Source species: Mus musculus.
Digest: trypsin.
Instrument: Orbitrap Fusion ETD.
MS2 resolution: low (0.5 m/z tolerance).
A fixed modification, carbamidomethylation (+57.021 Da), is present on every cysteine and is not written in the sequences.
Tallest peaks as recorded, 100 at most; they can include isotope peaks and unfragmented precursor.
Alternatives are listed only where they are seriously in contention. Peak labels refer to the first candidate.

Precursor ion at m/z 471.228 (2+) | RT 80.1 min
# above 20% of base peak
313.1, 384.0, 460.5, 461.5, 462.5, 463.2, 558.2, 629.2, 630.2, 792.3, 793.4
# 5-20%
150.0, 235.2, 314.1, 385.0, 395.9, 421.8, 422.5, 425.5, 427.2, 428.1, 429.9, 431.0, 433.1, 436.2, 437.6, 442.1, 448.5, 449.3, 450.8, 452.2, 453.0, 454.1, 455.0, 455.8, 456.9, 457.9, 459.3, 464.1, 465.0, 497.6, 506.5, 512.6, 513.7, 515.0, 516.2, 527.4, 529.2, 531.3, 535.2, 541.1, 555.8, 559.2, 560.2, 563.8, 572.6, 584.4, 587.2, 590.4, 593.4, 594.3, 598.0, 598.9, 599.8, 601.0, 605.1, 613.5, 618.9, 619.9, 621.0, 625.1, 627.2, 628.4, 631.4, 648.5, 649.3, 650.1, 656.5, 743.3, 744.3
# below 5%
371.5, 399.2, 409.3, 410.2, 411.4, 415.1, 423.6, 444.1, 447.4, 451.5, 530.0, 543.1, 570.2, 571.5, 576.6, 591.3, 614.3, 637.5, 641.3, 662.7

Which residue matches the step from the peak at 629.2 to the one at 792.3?
Peak-to-peak difference 163.1; matches tyrosine (Y), residue mass 163.1.

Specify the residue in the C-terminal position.
It is methionine (M).

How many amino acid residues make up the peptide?
It has 8 residues.

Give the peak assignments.
150.0 (y1) | 313.1 (y2) | 384.0 (y3) | 385.0 (y3+i) | 427.2 (b4) | 462.5 (prec-H2O(2+)) | 515.0 (y4) | 558.2 (b5) | 559.2 (b5+i) | 629.2 (b6) | 630.2 (b6+i) | 743.3 (y6) | 744.3 (y6+i) | 792.3 (b7) | 793.4 (b7+i)

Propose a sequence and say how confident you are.
1. VVDLMAYM, probability 0.99

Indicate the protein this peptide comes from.
Glyceraldehyde-3-phosphate dehydrogenase (Gapdh, P16858), residues 322 to 329; it is shared, with other genes numbering 3.